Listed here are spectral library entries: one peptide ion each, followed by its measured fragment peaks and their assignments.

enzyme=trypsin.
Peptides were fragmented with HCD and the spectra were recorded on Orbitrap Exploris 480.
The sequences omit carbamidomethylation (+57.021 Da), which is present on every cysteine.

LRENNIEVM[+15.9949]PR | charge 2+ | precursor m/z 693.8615
129.102   9
157.109   1 [y_1-H2O]
158.093   1 [y_1-NH3]
175.119   8 [y_1]
185.164   3
213.160   2
228.980   2
253.166   3 [b_2-NH3]
255.144   4 [y_2-NH3]
270.156   2
270.192   1 [b_2]
271.175   2
272.170   2 [y_2]
293.114   2
330.164   1
406.196   2
425.240   2
443.249   2
454.276   2 [y_4-CH4SO]
518.277   2 [y_4]
564.351   2
583.320   1 [y_5-CH4SO]
587.817   2
647.318   1 [y_5]
648.354   1
653.347   3
661.862   100 [precursor-CH4SO++]
675.385   4
676.363   3
684.354   1
684.854   5 [precursor-H2O++]
869.447   5 [b_7]
940.520   4 [a_8]
968.514   2 [b_8]
982.557   3
1046.557   4
1051.554   2 [b_9-CH4SO]
1053.525   3 [y_9-CH4SO]
1115.551   2 [b_9]
1117.545   2
Match confidence: very high, 99%

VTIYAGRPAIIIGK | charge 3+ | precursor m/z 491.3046
120.081   32
128.107   39
129.102   63 [y_1-H2O]
130.087   20 [y_1-NH3]
136.076   38 [imm(Y)]
138.092   10
147.113   38 [y_1]
173.128   74 [a_2]
183.113   25 [b_2-H2O]
186.125   22 [y_2-H2O]
187.108   12 [y_2-NH3]
187.144   57 [TI-CO internal]
201.124   45 [b_2]
204.134   100 [y_2]
215.140   16 [TI internal]
228.987   21
249.159   21
317.219   36 [y_3]
421.748   11
498.324   21 [y_10++]
579.855   73 [y_11++]
636.395   37 [y_12++]
677.359   31
679.428   11
686.912   23 [y_13++]
729.400   24
730.413   10
814.486   20
842.488   66
924.597   11 [y_9]
927.576   26
943.534   12
955.575   45
995.642   17 [y_10]
1012.598   11
1040.664   14
1056.626   16
1068.662   15
1141.712   11
1158.691   22 [y_11]
Match confidence: very high, 99%

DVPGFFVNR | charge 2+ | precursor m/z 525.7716
120.081   20 [imm(F)]
127.086   18 [PG-CO internal]
129.102   3
136.076   10
142.087   4
155.082   40 [PG internal]
166.087   5
169.098   3
171.149   2
175.119   13 [y_1]
187.108   64 [a_2]
215.103   8 [b_2]
219.151   5 [FV-CO internal]
228.990   9
247.112   4
247.145   3 [FV internal]
267.150   4
272.136   6 [y_2-NH3]
272.172   2
274.156   3
289.162   6 [y_2]
295.147   2
302.149   13 [PGF internal]
308.126   2
371.208   3 [y_3-NH3]
388.230   14 [y_3]
410.212   3 [y_7-NH3++]
418.724   51 [y_7++]
421.225   3
449.218   4 [PGFF internal]
535.298   33 [y_4]
629.352   7
659.390   3
682.366   38 [y_5]
722.373   3
739.388   100 [y_6]
806.453   6
819.418   4 [y_7-NH3]
836.441   49 [y_7]
886.491   3
Match confidence: very high, 99%

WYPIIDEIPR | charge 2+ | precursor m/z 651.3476
120.081   4
130.065   8
136.076   6 [imm(Y)]
156.081   9
159.092   10 [imm(W)]
170.060   5
175.119   6 [y_1]
179.082   3
183.149   42 [PI-CO internal]
187.087   5
211.144   23 [PI internal]
217.133   2
228.965   2
244.109   3
248.108   4
250.122   10
255.145   6 [y_2-NH3]
260.107   9
272.172   10 [y_2]
277.133   9
305.128   26
322.155   40 [a_2]
324.229   3 [PII internal]
333.124   7
350.151   5 [b_2]
385.255   7 [y_3]
439.255   3 [PIID internal]
464.266   3
465.264   8
476.777   16 [y_8++]
514.298   19 [y_4]
568.298   6 [PIIDE internal]
629.325   21 [y_5]
681.377   3 [PIIDEI internal]
742.409   53 [y_6]
855.493   19 [y_7]
900.539   3
952.547   100 [y_8]
1056.622   3
1115.612   4 [y_9]
Match confidence: very high, 99%

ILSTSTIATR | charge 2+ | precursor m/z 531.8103
120.081   11
129.102   18
130.086   10
131.081   21
136.076   25
143.118   26
147.113   23
159.076   53
175.119   36 [y_1]
185.092   14
199.180   52 [a_2]
222.094   15
227.175   18 [b_2]
234.124   20
262.118   12
267.116   49
272.135   11
402.246   13
446.207   11
489.308   11
513.278   23
514.265   18
523.266   10
546.244   36
581.252   19
602.390   16
603.390   18
648.370   14 [y_6]
688.355   14
696.279   20
702.458   12
749.425   14 [y_7]
767.316   40
801.437   15
831.490   12
832.452   24
836.446   100 [y_8]
903.486   11
949.548   15 [y_9]
960.506   10
Match confidence: very high, 99%